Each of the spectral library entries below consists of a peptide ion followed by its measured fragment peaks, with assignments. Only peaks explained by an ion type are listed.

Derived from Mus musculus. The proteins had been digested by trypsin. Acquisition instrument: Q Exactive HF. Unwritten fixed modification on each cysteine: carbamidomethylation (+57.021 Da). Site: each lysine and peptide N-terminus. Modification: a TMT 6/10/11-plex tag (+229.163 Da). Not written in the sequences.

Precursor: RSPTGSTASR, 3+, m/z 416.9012
112.087 <26> = R-NH3 immonium
155.082 <12> = internal-TA-H2O
158.093 <35> = y1-NH3
173.092 <13> = internal-TA
175.119 <73> = y1
193.641 <27> = b1++
230.171 <22> = tag ion
245.125 <18> = y2-NH3
262.152 <11> = y2
333.187 <18> = y3
408.232 <11> = b6++
434.236 <24> = y4
449.751 <11> = b7-H2O++
456.278 <100> = b2-NH3
458.757 <26> = b7++
521.269 <23> = y5
560.282 <14> = y6-H2O
578.291 <57> = y6
679.338 <17> = y7
776.391 <23> = y8
Confidence: confident